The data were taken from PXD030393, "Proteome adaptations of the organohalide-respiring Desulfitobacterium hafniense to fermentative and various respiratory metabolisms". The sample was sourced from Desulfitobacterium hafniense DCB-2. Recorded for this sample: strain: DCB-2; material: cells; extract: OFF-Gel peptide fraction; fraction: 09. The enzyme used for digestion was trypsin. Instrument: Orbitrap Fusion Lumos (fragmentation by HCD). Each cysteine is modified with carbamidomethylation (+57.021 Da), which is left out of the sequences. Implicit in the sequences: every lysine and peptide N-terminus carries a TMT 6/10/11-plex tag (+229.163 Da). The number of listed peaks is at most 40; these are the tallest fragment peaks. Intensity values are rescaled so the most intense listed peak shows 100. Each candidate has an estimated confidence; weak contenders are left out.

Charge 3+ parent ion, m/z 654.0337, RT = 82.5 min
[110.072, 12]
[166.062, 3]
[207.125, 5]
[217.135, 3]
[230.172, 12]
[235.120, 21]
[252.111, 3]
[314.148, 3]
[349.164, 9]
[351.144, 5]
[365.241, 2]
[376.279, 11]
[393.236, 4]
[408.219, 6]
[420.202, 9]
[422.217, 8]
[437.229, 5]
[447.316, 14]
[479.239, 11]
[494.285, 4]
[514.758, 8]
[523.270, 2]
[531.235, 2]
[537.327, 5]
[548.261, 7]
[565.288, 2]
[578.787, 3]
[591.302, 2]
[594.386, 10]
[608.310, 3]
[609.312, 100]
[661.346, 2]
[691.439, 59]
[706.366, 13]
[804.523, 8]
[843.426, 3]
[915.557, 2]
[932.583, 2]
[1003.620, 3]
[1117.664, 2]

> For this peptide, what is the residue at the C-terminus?
Residue: lysine (K).

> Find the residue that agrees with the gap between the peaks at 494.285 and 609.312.
A difference of 115.027 is observed; it matches aspartate (D), residue mass 115.027.

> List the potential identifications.
YTDPHNAQLPFAK
Posterior probability: 0.99

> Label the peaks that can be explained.
376.279 = y_1, 447.316 = y_2, 594.386 = y_3, 691.439 = y_4, 804.523 = y_5, 932.583 = y_6, 1003.620 = y_7, 1117.664 = y_8, 393.236 = b_1, 494.285 = b_2, 609.312 = b_3, 706.366 = b_4, 843.426 = b_5, 422.217 = b_5^2, 479.239 = b_6^2, 514.758 = b_7^2, 578.787 = b_8^2, 915.557 = y_6-NH3, 591.302 = b_3-H2O, 365.241 = a_1, 207.125 = internal-PH-CO, 235.120 = internal-PH, 252.111 = internal-HN, 314.148 = internal-NAQ, 349.164 = internal-PHN, 420.202 = internal-PHNA, 548.261 = internal-PHNAQ, 661.346 = internal-PHNAQL, 110.072 = imm. H, 230.172 = tag ion

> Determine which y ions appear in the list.
y1, y2, y3, y4, y5, y6, y7 and y8.

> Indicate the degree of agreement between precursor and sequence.
The calculated m/z equals 654.0279; accordingly, the error equals +8.8 ppm.

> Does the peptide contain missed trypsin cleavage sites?
Count: 0.